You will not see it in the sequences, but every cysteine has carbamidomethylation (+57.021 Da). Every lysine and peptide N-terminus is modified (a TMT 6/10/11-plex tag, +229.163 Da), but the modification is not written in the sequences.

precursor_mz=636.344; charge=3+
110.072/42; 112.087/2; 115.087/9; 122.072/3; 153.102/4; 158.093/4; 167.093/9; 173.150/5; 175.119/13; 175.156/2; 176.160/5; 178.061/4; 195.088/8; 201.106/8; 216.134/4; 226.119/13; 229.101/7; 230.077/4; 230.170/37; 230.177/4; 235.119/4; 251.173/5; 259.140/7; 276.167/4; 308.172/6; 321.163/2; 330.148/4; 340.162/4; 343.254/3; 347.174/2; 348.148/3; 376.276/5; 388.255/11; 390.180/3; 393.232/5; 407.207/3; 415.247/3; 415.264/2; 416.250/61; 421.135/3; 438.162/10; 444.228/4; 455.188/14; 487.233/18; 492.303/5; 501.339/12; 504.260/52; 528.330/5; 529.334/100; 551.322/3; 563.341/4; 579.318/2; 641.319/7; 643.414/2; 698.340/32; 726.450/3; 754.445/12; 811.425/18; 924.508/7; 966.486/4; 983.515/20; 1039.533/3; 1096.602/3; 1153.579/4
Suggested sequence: WLPQNDLLGHPMTR
Confidence: secure
Calculated monoisotopic mass: 1906.0086 Da
Bonds covered: 12 of 13
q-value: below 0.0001
Order not shown by the fragments: P3-Q4
Fragment ions: 110.072 [imm. H], 112.087 [imm. R-NH3], 158.093 [y1-NH3+], 167.093 [int GH-CO], 175.119 [y1+], 195.088 [int GH], 201.106 [int PM-CO], 226.119 [int PQ], 229.101 [int PM], 230.077 [int ND], 230.170 [cleaved tag], 235.119 [int HP], 259.140 [y2-NH3+], 276.167 [y2+], 308.172 [int LGH], 321.163 [y5++], 330.148 [int PMT], 340.162 [int PQN], 388.255 [a1+], 390.180 [y3-NH3+], 407.207 [y3+], 416.250 [b1+], 455.188 [int PQND], 487.233 [y4-NH3+], 501.339 [a2+], 504.260 [y4+], 529.334 [b2+], 641.319 [y5+], 698.340 [y6+], 726.450 [a4+], 754.445 [b4+], 811.425 [y7+], 924.508 [y8+], 966.486 [b6-NH3+], 983.515 [b6+], 1039.533 [y9+], 1096.602 [b7+], 1153.579 [y10+]

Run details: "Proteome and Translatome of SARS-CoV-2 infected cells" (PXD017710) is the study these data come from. The sample is from Homo sapiens. Conditions of this sample: run type: fraction series; material: cells; fraction: 7. Digested with trypsin. Instrument used: Q Exactive HF. Fragmentation used: HCD.